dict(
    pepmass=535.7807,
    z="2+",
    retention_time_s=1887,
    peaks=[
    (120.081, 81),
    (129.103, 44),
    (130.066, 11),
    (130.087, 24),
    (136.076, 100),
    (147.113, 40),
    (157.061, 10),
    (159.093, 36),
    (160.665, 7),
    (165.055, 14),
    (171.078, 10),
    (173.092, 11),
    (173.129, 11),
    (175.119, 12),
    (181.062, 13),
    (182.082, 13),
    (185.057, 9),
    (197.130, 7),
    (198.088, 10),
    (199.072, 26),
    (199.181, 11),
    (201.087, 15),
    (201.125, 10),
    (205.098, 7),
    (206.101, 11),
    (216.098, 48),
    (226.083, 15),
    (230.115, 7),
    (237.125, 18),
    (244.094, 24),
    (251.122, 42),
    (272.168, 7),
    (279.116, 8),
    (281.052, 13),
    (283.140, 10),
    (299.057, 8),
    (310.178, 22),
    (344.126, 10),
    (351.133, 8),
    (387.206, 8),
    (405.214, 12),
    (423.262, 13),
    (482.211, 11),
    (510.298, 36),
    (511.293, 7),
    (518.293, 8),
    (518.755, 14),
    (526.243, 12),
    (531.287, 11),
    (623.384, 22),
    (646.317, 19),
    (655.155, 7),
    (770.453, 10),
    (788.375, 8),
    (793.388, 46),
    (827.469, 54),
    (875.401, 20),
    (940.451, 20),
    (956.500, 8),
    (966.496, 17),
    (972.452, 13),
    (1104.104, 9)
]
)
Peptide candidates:
* NEGFLSLYK (almost certain, 99%)
Monoisotopic mass: 1069.5444 Da
Mass error: +2.3 ppm
Explained intensity: 49%
Bonds covered: 7 of 8
Order not fixed by the main ion series: N1-E2
Peak assignments: 120.081 -> imm(F) | 129.103 -> y1-H2O+ | 130.087 -> y1-NH3+ | 136.076 -> imm(Y) | 147.113 -> y1+ | 173.129 -> int. LS-CO | 201.125 -> int. LS | 205.098 -> int. GF | 216.098 -> a2+ | 226.083 -> b2-H2O+ | 244.094 -> b2+ | 310.178 -> y2+ | 405.214 -> int. GFLS | 423.262 -> y3+ | 510.298 -> y4+ | 623.384 -> y5+ | 770.453 -> y6+ | 827.469 -> y7+

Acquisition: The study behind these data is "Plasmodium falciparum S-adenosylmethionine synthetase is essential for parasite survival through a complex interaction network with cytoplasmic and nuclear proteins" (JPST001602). Experimental condition: organism: Plasmodium falciparum; strain: NF54; extract: streptavidin pull-down of biotinylated proteins; method: nanoLC-MS/MS Orbitrap Exploris 480 DDA positive mode. Proteins were subjected to digestion with trypsin. The fragmentation method was HCD.